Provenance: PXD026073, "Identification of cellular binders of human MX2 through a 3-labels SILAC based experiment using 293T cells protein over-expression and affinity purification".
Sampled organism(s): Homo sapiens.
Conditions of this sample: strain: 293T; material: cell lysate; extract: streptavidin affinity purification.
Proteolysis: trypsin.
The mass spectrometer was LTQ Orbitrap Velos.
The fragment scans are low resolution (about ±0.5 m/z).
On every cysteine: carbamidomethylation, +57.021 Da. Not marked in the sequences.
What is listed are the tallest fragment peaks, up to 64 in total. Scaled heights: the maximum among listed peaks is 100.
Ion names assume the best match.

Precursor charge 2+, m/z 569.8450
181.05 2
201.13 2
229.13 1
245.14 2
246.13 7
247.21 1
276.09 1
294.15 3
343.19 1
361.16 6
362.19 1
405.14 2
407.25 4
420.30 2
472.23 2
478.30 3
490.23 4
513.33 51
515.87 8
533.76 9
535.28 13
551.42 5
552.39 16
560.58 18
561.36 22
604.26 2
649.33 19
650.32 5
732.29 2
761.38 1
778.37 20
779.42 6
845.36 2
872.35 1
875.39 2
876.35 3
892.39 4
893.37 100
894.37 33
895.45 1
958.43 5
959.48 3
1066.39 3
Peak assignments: 181.05: y1 | 294.15: y2 | 407.25: y3 | 478.30: y4 | 535.28: y5 | 649.33: y6 | 778.37: y7 | 893.37: y8 | 513.33: y9++ | 246.13: b2 | 361.16: b3 | 490.23: b4 | 604.26: b5 | 732.29: b7 | 845.36: b8 | 958.43: b9 | 276.09: y2-H2O | 875.39: y8-H2O | 876.35: y8-NH3 | 229.13: b2-NH3 | 343.19: b3-H2O | 472.23: b4-H2O | 560.58: p-H2O++ | 362.19: b3 M+1 | 650.32: y6 M+1 | 779.42: y7 M+1 | 894.37: y8 M+1 | 959.48: b9 M+1
Best hit: LK(+4.03)DENGALIR(+6.02) (0.99)
Modifications: a SILAC label on K2 and a heavy SILAC label on R10
Molecular formula: C42[13C]6H81[2H]4N15O16
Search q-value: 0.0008